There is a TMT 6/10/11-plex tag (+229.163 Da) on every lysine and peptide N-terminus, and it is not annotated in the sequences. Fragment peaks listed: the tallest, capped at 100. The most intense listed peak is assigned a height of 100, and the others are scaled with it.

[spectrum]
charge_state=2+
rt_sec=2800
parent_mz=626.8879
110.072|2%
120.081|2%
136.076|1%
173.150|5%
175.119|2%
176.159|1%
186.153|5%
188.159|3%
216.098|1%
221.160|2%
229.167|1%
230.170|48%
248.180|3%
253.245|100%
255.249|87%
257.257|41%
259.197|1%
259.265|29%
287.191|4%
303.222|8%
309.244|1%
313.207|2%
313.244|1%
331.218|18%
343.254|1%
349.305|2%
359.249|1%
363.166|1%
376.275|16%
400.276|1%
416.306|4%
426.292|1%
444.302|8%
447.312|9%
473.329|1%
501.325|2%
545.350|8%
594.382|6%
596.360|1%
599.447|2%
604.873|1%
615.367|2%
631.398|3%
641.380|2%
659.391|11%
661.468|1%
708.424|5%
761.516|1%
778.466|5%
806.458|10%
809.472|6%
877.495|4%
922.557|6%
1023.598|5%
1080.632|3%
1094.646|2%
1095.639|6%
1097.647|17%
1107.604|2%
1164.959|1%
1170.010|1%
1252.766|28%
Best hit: LTTNFAK (firm, 99%)
Modified residues: only the fixed ones
Monoisotopic mass: 1251.7593 Da
Mass error: +1.6 ppm
Intensity explained: 32%
Cleavages seen: 6 of 6
Protein: ERCC4 domain-containing protein (KIW84_071347, A0A9D4VI22)
Location: 433-439
Species: Pisum sativum
Assigned peaks: {"imm. F": 120.081, "whole tag": 230.170, "b1": 343.254, "y1-NH3": 359.249, "y1": 376.275, "a2": 416.306, "b2-H2O": 426.292, "b2": 444.302, "y2": 447.312, "b3": 545.350, "y3": 594.382, "a4": 631.398, "b4-H2O": 641.380, "b4": 659.391, "y4": 708.424, "a5": 778.466, "b5": 806.458, "y5": 809.472, "b6": 877.495, "p": 1252.766}

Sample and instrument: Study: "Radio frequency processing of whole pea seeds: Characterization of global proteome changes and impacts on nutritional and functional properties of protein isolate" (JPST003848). Species sampled: Lathyrus oleraceus subsp. oleraceus. The protease used was trypsin. The peptides were measured on Q Exactive.